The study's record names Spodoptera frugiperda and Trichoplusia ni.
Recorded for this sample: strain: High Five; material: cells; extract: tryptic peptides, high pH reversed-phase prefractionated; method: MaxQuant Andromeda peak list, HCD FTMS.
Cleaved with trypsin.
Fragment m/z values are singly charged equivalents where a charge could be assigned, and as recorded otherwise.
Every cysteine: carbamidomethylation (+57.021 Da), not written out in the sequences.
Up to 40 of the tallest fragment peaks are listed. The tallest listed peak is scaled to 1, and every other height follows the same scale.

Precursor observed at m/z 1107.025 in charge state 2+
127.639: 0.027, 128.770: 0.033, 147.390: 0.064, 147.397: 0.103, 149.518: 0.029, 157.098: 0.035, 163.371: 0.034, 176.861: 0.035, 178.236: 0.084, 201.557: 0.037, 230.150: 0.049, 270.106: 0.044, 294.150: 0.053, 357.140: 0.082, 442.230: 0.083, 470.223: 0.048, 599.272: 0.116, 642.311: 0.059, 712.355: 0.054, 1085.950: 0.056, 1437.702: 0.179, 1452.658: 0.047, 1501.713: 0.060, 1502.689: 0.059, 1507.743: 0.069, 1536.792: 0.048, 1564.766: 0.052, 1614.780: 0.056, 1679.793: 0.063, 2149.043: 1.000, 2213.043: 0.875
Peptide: SPDGLEISYIREFGPEEM(ox)K (confidence 90%)
PTMs: oxidation on M18 | Theoretical neutral mass: 2212.0358 Da | Matched intensity: 51% | Backbone bonds with an ion: 7 of 18 | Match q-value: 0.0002 | Species: Trichoplusia ni | Measured neutral mass: 2212.035 Da | Order taken from the database: S1-G4, S8-F13, P15-E17, M18-K19
Peak annotations:
127.639: 0.027 = ?, 128.770: 0.033 = ?, 147.390: 0.064 = ?, 147.397: 0.103 = ?, 149.518: 0.029 = ?, 157.098: 0.035 = a2, 163.371: 0.034 = ?, 176.861: 0.035 = ?, 178.236: 0.084 = ?, 201.557: 0.037 = ?, 230.150: 0.049 = y2-64, 270.106: 0.044 = ?, 294.150: 0.053 = y2, 357.140: 0.082 = b4, 442.230: 0.083 = a5, 470.223: 0.048 = b5, 599.272: 0.116 = b6, 642.311: 0.059 = y6-64, 712.355: 0.054 = b7, 1085.950: 0.056 = ?, 1437.702: 0.179 = y12-64, 1452.658: 0.047 = ?, 1501.713: 0.060 = y12, 1502.689: 0.059 = ?, 1507.743: 0.069 = b13, 1536.792: 0.048 = ?, 1564.766: 0.052 = b14, 1614.780: 0.056 = y13, 1679.793: 0.063 = ?, 2149.043: 1.000 = ?, 2213.043: 0.875 = p